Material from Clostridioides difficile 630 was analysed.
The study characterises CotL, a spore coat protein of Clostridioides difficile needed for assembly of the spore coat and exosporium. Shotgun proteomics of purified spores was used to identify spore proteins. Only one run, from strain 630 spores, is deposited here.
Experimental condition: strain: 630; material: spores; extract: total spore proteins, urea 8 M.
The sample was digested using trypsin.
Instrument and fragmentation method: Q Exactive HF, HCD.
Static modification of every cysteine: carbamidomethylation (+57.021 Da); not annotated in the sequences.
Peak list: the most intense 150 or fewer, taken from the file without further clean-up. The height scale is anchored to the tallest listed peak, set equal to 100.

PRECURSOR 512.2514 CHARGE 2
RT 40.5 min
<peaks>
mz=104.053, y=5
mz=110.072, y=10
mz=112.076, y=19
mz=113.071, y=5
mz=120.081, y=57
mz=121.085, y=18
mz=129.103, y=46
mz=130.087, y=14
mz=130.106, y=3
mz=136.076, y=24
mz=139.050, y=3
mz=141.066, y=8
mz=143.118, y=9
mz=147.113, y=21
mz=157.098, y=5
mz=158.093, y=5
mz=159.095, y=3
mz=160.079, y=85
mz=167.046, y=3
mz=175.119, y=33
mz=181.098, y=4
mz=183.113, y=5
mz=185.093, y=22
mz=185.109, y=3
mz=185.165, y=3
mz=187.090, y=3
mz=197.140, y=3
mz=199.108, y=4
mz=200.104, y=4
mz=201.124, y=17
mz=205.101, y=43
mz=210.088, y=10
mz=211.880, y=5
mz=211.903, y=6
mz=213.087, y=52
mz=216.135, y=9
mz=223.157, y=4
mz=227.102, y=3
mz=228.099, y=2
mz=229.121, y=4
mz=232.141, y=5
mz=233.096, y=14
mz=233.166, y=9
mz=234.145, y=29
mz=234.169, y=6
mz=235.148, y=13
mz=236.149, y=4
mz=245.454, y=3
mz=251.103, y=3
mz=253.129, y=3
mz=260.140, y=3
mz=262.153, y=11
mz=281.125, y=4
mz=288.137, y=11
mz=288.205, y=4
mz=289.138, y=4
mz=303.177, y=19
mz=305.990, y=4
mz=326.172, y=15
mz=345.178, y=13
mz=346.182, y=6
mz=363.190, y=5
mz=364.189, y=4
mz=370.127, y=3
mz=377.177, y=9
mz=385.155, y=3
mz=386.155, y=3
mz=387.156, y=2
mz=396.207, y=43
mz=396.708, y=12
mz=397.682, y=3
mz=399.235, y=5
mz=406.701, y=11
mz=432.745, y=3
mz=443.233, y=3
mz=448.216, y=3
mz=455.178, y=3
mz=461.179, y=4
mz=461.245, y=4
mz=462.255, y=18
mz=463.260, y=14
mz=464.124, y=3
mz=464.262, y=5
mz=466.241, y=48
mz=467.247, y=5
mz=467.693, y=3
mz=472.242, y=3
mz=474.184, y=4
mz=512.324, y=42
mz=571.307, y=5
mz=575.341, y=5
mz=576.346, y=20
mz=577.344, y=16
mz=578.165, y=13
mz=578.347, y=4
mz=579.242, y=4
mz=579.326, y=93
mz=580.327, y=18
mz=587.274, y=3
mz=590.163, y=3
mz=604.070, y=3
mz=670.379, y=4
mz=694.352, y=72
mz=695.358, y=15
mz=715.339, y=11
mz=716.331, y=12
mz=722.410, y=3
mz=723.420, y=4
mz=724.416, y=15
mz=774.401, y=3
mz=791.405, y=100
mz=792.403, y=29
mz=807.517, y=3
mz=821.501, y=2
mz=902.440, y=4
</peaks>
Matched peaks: y1 +R 175.119; y2 +G 232.141; y3 +A 303.177; y4 +Y 466.241; y5 +L 579.326; y6 +D 694.352; y7 +P 791.405; y7++ 396.207; b2 +MT 233.096; y1-NH3 158.093; a2 205.101; internal PDL 326.172; Imm-M 104.053; Imm-Y 136.076; y7++ 13C 396.708; y4 13C 467.247; y5 13C 580.327; y6 13C 695.358; y7 13C 792.403
Peptide: MTPDLYAGR
Match probability: 99%
Modifications: none
Chemical formula: C44H70N12O14S
Monoisotopic mass: 1022.4855 Da
Explained intensity: 40%
Precursor neutral mass: 1022.488 Da
Peptide ends: one end was not made by the enzyme
Order not shown by the fragments: M1-T2